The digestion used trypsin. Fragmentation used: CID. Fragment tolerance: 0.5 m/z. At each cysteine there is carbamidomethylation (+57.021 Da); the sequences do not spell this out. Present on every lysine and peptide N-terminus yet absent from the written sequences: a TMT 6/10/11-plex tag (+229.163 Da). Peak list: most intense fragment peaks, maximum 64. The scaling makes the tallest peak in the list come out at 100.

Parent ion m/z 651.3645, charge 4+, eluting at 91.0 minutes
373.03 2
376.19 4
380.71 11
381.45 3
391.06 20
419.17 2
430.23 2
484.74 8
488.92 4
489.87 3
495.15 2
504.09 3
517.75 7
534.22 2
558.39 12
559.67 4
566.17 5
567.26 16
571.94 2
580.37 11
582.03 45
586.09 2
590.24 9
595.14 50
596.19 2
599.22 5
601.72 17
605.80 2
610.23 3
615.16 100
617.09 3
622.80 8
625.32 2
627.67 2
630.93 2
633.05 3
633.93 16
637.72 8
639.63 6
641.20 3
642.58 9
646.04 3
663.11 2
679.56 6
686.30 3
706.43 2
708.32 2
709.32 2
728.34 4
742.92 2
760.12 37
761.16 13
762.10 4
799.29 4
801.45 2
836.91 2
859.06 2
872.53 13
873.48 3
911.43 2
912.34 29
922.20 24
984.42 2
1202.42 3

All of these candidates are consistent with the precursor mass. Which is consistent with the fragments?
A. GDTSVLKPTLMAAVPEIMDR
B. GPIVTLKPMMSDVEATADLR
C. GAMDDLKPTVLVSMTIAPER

A (GDTSVLKPTLMAAVPEIMDR).

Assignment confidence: 99%
Fragment matches:
380.71,y6^2
534.22,y4
567.26,y10^2
580.37,b7^2
590.24,b4
595.14,y14-H2O^3
760.12,y6
761.16,y6 isotope
872.53,b13^2
912.34,y8-H2O
922.20,b14^2